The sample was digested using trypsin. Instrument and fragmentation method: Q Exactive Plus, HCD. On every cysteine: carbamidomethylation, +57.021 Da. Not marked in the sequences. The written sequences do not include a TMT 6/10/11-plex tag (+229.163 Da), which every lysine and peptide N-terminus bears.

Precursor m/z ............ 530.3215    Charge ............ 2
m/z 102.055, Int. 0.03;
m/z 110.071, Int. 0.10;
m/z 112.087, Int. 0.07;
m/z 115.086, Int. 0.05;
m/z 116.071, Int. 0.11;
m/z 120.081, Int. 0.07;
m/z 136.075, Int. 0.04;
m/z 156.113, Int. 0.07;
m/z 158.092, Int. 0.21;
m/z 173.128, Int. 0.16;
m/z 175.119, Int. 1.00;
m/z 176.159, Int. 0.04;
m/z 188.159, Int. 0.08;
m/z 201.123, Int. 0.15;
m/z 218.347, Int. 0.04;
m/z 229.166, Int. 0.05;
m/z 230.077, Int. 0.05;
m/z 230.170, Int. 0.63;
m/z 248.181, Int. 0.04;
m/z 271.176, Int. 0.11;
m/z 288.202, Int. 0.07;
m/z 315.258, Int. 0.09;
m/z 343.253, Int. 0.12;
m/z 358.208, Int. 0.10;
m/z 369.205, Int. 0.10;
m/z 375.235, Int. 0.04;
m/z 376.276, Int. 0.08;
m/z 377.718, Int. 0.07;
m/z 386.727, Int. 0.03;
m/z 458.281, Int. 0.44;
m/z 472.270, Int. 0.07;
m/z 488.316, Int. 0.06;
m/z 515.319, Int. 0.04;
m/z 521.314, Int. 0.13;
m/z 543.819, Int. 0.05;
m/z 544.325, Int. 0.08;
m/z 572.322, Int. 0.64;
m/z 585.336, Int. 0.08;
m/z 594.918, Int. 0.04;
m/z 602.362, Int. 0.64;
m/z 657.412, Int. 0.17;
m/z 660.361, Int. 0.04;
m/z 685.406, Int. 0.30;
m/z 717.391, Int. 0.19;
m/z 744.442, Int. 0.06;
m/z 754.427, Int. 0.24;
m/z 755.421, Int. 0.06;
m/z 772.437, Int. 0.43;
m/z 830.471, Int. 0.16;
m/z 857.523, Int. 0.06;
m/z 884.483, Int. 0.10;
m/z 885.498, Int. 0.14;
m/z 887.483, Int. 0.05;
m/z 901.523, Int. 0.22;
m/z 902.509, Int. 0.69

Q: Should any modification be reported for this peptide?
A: None to report.

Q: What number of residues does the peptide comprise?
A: 7 residues long.

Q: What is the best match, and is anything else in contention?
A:
1. IDNISIR 99%

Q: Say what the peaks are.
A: y1 175.12, b3 572.32, y5 602.36, intact tag 230.17, b2 458.28, b5 772.44, b4 685.41, b5-H2O 754.43, y1-NH3 158.09, y6 717.39, a4 657.41, IS-CO internal 173.13, IS internal 201.12, parent-H2O²⁺ 521.31, b1 343.25, y2-NH3 271.18, y3-NH3 358.21, a1 315.26, y5-NH3 585.34, a3 544.33, imm. R-NH3 112.09, y2 288.20, y4 488.32, a5 744.44, DN internal 230.08, y3 375.24